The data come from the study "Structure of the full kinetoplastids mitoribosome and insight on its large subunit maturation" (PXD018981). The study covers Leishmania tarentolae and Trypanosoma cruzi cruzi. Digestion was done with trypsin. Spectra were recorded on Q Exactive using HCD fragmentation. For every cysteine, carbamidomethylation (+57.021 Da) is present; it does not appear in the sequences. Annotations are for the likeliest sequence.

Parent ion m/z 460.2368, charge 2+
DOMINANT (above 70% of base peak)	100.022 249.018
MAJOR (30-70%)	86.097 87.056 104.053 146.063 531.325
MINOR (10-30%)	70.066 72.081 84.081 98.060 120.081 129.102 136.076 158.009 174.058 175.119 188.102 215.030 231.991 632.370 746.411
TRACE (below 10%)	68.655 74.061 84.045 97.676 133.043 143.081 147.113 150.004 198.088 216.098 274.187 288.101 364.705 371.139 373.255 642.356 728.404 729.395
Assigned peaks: a1 146.063, M immonium 104.053, y5 531.325, N immonium 87.056, b1 174.058, y1 175.119, y7 746.411, V immonium 72.081, y6 632.370, b3-H2O 371.139, y7-H2O(2+) 364.705, y2 274.187, y7-H2O 728.404, y7-NH3 729.395, y3 373.255, b2 288.101, T immonium 74.061
Putative peptide: (ac)-MNTASVVR
Match confidence: very high, 99%
Modifications: acetylation on the N-terminus | Formula: C37H66N12O13S | Precursor mass error: -0.3 ppm | Intensity explained: 39% | Bonds covered: 6 of 7 | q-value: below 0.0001 | Protein's organism: Leishmania tarentolae | Residues the ladder does not order: A4-S5